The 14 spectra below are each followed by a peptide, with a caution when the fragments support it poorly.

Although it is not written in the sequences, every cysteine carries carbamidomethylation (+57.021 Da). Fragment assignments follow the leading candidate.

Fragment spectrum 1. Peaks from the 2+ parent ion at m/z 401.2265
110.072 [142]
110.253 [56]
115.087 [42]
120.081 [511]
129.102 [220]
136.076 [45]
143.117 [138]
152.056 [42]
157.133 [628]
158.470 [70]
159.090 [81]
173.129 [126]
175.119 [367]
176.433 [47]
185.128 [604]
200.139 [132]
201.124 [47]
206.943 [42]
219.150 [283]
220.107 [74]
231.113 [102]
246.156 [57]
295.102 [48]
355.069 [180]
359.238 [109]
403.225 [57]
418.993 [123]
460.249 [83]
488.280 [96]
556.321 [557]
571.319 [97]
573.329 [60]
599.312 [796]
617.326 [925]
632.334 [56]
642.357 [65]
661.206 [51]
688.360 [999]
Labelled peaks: 175.119: y1 | 246.156: y2 | 488.280: y4 | 617.326: y5 | 688.360: y6 | 185.128: b2 | 599.312: y5-H2O | 157.133: a2
Call: IAELEAR (85%)
Error: -1.0 ppm | Matched intensity: 55% | Order not fixed by the main ion series: L4-E5

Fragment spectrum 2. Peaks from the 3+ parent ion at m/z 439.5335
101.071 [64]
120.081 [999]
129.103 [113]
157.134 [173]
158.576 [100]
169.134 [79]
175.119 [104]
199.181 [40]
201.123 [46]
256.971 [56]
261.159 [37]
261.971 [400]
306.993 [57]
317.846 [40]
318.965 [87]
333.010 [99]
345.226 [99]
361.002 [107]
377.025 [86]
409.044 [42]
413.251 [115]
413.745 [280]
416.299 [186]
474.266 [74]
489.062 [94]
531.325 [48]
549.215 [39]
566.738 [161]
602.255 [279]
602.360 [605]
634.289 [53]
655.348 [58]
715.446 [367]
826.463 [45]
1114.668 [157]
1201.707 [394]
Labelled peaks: no assignments
Call: no peptide assigned

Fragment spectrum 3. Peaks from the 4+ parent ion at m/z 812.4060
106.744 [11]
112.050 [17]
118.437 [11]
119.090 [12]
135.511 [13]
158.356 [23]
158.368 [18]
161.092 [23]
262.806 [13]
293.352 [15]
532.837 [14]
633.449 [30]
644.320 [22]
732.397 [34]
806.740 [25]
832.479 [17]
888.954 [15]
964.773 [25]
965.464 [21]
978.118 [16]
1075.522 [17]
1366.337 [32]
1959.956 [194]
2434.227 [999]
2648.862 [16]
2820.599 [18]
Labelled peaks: 1959.956: y16
Call: EVASLTEDSLIEMMVGRKLEDQYPHLDK (40%)

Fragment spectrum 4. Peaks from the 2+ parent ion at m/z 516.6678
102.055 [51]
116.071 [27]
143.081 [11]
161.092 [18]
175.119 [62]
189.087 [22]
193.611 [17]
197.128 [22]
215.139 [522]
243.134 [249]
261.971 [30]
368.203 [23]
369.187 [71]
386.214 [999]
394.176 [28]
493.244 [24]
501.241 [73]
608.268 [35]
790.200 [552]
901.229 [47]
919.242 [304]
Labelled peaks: no assignments
Call: unidentified

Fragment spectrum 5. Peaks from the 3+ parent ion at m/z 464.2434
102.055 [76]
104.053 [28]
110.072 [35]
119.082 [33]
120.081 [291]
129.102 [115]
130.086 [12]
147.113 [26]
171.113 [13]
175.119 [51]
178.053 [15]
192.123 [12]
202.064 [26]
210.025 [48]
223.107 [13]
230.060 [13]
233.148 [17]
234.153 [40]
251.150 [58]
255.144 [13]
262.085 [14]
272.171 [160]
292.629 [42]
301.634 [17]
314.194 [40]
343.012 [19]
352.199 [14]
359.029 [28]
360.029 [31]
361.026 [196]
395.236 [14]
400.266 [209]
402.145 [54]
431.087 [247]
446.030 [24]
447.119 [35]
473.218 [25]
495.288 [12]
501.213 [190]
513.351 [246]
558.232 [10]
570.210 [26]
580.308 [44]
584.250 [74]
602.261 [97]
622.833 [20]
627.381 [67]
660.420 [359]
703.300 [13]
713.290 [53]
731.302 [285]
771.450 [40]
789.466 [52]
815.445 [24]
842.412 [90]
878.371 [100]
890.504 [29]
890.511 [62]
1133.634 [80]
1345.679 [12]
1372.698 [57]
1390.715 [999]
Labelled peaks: no assignments
Call: no confident match

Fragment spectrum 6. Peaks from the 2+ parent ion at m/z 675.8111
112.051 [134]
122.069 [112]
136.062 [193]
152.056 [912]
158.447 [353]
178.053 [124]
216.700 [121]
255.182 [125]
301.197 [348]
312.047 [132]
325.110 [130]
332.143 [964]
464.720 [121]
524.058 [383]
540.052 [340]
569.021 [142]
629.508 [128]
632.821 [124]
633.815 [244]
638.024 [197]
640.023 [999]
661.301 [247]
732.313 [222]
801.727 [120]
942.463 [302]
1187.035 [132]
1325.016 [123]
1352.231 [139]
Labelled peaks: no assignments
Call: unknown

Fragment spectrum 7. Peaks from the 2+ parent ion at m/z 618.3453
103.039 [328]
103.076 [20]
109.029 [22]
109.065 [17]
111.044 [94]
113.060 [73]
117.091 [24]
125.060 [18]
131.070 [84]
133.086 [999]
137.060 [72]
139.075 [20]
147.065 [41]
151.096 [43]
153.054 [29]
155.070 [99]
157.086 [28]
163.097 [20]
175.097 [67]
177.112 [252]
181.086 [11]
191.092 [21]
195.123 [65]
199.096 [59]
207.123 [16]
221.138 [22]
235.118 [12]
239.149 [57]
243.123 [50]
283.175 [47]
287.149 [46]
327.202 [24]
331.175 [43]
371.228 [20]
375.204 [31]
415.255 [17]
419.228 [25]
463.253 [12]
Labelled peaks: no assignments
Call: no peptide assigned

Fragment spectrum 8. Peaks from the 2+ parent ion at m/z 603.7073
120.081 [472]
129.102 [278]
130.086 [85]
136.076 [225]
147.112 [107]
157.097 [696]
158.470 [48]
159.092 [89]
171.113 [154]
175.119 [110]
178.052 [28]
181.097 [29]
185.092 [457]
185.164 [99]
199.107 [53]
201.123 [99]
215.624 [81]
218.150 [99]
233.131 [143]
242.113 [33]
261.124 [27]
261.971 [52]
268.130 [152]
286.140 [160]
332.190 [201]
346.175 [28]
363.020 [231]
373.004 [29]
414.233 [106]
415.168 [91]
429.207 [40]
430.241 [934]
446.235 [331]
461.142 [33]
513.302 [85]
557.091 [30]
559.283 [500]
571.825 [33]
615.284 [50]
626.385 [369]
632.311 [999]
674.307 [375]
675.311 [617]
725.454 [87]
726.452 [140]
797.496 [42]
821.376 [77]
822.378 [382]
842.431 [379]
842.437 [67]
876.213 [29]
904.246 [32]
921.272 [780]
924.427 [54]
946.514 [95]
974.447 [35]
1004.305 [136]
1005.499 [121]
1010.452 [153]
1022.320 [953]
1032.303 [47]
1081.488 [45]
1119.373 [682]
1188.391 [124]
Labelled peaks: no assignments
Call: none found

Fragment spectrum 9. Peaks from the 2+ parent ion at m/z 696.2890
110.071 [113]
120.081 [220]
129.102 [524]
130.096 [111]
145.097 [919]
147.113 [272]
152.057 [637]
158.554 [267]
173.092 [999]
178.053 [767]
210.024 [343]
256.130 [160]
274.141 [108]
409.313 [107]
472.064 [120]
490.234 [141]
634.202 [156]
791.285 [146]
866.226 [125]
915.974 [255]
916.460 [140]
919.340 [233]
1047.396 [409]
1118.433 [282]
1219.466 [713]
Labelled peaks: no assignments
Call: none found

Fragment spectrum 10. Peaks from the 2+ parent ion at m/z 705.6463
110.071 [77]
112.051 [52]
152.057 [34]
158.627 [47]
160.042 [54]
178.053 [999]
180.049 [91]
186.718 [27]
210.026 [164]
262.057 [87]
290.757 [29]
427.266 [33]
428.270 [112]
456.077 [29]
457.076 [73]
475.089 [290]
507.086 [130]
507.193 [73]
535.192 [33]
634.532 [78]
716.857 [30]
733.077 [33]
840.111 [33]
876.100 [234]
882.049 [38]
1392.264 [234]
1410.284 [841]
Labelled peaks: no assignments
Call: no confident match

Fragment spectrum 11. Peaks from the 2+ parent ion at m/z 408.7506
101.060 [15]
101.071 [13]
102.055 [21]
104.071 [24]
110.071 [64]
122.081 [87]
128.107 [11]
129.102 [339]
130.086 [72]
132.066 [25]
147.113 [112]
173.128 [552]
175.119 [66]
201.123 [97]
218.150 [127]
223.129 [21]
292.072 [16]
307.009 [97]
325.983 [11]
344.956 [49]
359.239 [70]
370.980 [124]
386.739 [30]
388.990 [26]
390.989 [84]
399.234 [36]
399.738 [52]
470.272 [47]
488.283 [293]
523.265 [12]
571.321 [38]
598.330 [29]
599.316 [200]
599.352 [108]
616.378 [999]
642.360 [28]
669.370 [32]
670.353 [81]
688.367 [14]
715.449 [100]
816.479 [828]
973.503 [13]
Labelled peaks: 175.119: y1 | 359.239: y3 | 488.283: y4 | 616.378: y5 | 715.449: y6 | 201.123: b2 | 470.272: y4-H2O | 599.352: y5-NH3 | 173.128: a2 | 102.055: immonium E
Call: TVKEAIR (90%)
Error: +0.2 ppm | Matched intensity: 46% | Order not fixed by the main ion series: A5-I6

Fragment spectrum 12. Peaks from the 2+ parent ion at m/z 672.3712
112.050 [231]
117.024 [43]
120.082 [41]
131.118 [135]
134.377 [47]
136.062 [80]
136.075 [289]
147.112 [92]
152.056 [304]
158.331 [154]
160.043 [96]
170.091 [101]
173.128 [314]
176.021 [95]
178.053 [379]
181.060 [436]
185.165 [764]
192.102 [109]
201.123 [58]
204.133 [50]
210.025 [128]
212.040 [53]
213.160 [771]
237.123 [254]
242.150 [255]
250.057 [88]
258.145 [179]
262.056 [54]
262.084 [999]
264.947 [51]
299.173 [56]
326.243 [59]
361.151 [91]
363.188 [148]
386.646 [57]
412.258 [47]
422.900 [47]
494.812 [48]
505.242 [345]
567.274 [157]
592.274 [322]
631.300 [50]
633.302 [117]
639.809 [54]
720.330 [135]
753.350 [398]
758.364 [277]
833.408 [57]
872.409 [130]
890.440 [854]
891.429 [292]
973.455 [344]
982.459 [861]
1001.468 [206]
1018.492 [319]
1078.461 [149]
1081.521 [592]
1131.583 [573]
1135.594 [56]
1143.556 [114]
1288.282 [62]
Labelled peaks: 147.112: y1 | 1018.492: y8 | 1131.583: y9 | 213.160: b2 | 326.243: b3 | 258.145: y2-NH3 | 1001.468: y8-NH3 | 185.165: a2
Call: LVLCQVNEIQK (35%)

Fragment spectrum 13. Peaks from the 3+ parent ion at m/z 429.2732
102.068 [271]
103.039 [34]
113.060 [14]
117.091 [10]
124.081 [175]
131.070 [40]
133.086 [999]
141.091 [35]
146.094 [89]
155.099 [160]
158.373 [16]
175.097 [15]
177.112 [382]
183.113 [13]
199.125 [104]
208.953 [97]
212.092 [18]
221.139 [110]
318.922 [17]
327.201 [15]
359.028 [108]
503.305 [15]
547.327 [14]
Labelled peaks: no assignments
Call: none found

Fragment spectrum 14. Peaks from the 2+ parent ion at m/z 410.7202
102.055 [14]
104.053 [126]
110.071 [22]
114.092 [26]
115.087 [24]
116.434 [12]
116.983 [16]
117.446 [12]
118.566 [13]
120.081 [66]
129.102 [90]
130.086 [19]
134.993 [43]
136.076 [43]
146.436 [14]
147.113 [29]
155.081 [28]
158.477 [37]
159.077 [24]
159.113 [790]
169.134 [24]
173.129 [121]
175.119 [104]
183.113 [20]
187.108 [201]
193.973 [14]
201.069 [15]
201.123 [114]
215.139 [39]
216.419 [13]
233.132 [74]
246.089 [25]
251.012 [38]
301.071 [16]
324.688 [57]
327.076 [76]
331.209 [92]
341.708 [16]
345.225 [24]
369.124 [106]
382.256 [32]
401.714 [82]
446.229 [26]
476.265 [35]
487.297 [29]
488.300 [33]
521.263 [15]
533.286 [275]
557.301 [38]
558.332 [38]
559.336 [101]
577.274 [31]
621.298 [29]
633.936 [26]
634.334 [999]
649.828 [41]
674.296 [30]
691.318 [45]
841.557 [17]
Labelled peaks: 175.119: y1 | 345.225: y3 | 476.265: y4 | 533.286: y5 | 634.334: y6 | 187.108: b2 | 159.113: a2 | 401.714: prec-H2O++ | 159.077: internal-TG | 173.129: internal-VT-CO | 183.113: internal-VT-H2O | 201.123: internal-VT | 104.053: immonium M
Call: SVTGMVAR (75%)

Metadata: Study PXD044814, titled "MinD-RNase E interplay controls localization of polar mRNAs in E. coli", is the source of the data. The material is from Escherichia coli. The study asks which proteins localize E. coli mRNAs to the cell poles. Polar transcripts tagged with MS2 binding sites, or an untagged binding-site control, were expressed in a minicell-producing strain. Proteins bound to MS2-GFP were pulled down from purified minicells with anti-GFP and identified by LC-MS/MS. Minicells purified and lysed; anti-GFP pull-down of MS2-GFP-bound mRNA-protein complexes; on-bead trypsin digestion, C18 stage tips; nano-UPLC (Easy-nLC1000) 240-min gradient on Q Exactive Plus, HCD; MaxQuant/Perseus analysis. For digestion, trypsin was used. The data come from Q Exactive Plus. Charge deconvolution was applied to those fragments whose charge was readable.